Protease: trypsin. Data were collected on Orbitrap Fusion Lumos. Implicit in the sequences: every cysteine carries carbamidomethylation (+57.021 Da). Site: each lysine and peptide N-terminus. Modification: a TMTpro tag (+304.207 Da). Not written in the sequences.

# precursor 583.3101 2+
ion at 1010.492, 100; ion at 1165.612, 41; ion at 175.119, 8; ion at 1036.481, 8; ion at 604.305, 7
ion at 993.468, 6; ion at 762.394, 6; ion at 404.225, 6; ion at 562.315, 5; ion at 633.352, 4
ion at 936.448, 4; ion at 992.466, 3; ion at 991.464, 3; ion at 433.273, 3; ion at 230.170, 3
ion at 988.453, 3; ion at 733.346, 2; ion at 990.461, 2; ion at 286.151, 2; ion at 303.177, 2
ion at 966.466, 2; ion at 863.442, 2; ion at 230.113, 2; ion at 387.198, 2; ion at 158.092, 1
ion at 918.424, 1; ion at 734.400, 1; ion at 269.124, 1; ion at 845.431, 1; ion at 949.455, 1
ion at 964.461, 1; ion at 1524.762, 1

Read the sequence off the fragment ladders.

The precursor has m/z 583.3101 and charge 2+, which gives a neutral mass of 1164.606 Da.

y ions read from the C-terminal end; the starting point is water plus a proton (19.018):
y1 175.119: +156.101 = R
y2 303.177: +128.058 = Q
y3 404.225: +101.048 = T
y5 604.305: +200.080 = a gap that may be A + E (this step gives no order)
y6 733.346: +129.041 = E
Taking the last y ion from MH+ leaves 432.27 = Q with the terminal +304.21

From the N-terminus, the b series, with one proton (1.007) as its origin:
b1 433.273: +432.266 = Q with the terminal +304.21
b2 562.315: +129.042 = E
b3 633.352: +71.037 = A
b4 762.394: +129.042 = E
b5 863.442: +101.048 = T
Last b -> MH+ - H2O (whole peptide): 284.16 = a gap that may be Q + R (this step gives no order)

The peptide in the match is QEAETQR, at 1164.606 Da by calculation.

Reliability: 99%
Explained peaks: 1165.612 precursor, 175.119 y1, 604.305 y5, 762.394 b4, 404.225 y3, 562.315 b2, 633.352 b3, 433.273 b1, 733.346 y6, 286.151 y2-NH3, 303.177 y2, 863.442 b5, 387.198 y3-NH3, 158.092 y1-NH3, 734.400 a4, 845.431 b5-H2O